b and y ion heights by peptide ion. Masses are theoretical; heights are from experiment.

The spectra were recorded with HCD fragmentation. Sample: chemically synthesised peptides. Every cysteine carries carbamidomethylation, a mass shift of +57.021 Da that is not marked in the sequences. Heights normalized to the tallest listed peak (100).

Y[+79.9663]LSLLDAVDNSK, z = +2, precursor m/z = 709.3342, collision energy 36
147.113	37	y1+
234.145	18	y2+
348.188	47	y3+
357.121	58	b2+
444.153	69	b3+
463.215	75	y4+
557.237	5	b4+
562.283	37	y5+
633.320	64	y6+
748.347	85	y7+
861.431	100	y8+
974.515	28	y9+
1061.547	44	y10+

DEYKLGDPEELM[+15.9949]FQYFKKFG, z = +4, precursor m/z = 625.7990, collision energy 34
223.108	35	y2+
245.077	72	b2+
313.687	4	y5++
351.203	53	y3+
395.218	7	y6++
408.140	10	b3+
411.187	6	b7++
442.230	8	y10+++
459.248	6	y7++
479.298	24	y4+
532.782	18	y8++
536.235	10	b4+
560.609	27	y13+++
606.299	26	y9++
626.366	100	y5+
649.319	17	b5+
662.842	28	y10++
698.352	4	y17+++
706.341	17	b6+
727.363	24	y11++
789.429	27	y6+
791.884	10	y12++
821.368	72	b7+
840.411	21	y13++
917.488	11	y7+
982.977	6	y16++
1047.463	7	b9+
1064.556	15	y8+

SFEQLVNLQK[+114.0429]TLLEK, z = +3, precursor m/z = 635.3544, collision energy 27
147.113	12	y1+
235.108	56	b2+
276.155	15	y2+
364.150	15	b3+
389.239	10	y3+
423.258	4	y6++
487.287	3	y7++
492.209	9	b4+
502.324	8	y4+
543.830	15	y8++
600.851	35	y9++
603.371	18	y5+
605.293	10	b5+
650.385	45	y10++
704.361	7	b6+
706.927	35	y11++
770.956	30	y12++
835.478	100	y13++
845.509	23	y6+
909.012	4	y14++
973.568	23	y7+
1086.652	10	y8+
1200.695	30	y9+
1299.763	12	y10+
1412.847	5	y11+

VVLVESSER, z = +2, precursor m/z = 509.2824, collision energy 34
175.119	11	y1+
199.144	50	b2+
304.162	1	y2+
312.228	13	b3+
391.194	3	y3+
478.226	25	y4+
607.268	54	y5+
627.371	1	b6+
706.337	52	y6+
819.421	100	y7+
918.489	8	y8+

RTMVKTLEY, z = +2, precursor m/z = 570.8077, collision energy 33
182.081	93	y1+
311.124	11	y2+
359.207	25	b6++
389.197	21	b3+
415.749	27	b7++
480.271	39	b8++
488.265	92	b4+
616.360	100	b5+
717.408	45	b6+
830.492	44	b7+
959.534	11	b8+